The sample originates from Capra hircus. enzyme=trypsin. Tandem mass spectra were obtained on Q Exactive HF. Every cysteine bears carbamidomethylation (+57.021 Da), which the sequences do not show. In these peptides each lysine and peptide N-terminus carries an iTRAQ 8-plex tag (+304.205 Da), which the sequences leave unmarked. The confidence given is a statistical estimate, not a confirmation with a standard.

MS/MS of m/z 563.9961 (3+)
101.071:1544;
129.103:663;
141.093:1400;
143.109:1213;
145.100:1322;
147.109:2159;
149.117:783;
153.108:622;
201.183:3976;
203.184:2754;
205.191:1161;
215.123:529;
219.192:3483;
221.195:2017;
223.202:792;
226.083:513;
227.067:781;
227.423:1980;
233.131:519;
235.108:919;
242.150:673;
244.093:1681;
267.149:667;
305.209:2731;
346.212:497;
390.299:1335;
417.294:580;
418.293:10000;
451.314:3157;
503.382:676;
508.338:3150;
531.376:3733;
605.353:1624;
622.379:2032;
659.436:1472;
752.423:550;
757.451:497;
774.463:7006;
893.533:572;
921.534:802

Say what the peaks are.
418.293 b(1) | 774.463 b(4) | 531.376 b(2) | 451.314 y(1) | 508.338 y(2) | 305.209 intact tag | 622.379 y(3) | 244.093 int. QD | 605.353 y(3)-NH3 | 101.071 immonium Q | 659.436 b(3) | 390.299 a(1) | 921.534 b(5) | 503.382 a(2) | 242.150 int. LQ | 893.533 a(5) | 752.423 y(4)-NH3

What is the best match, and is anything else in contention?
LLQDFFNGK - very strong

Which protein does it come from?
Heat shock-related 70 kDa protein 2 (HSPA2, Q9TUG3), residues 352 to 360 (other genes whose proteins hold it: 1).

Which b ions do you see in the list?
b1, b2, b3, b4 and b5.